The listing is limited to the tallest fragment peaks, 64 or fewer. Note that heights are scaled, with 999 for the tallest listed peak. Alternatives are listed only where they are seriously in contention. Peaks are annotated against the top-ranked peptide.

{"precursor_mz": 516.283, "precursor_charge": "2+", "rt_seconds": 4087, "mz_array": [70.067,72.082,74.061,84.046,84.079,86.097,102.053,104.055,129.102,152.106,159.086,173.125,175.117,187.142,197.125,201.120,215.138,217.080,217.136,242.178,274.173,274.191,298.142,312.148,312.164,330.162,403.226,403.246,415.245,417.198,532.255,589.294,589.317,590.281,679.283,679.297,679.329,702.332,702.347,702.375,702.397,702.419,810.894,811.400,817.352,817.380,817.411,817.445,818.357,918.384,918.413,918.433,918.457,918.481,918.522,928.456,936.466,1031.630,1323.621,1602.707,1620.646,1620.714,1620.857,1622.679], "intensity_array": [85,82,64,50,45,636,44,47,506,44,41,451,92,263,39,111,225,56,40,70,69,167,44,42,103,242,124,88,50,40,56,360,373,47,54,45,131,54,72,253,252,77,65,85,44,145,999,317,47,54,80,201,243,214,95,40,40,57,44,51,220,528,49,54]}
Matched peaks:
* 72.082 = imm V
* 74.061 = imm T
* 84.046 = imm E-H2O
* 86.097 = imm L/I
* 102.053 = imm E
* 175.117 = y1
* 187.142 = a2
* 197.125 = b2-H2O
* 215.138 = b2
* 217.080 = int TD
* 274.191 = y2
* 312.148 = b3-H2O
* 330.162 = b3
* 403.226 = y3
* 589.317 = y4
* 702.397 = y5
* 817.411 = y6
* 918.457 = y7
Best hit: LTDLWEVR 0.99
Calculated mass: 1030.5447 Da | Species: Limosilactobacillus reuteri | Neutral mass: 1030.551 Da

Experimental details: The sample: organism: Lactobacillus reuteri; strain: ATCC 23272; material: cell pellet; time: 60 h growth; medium: MRS broth, anaerobic. The proteins underwent trypsin digestion. Instrument: TripleTOF 5600.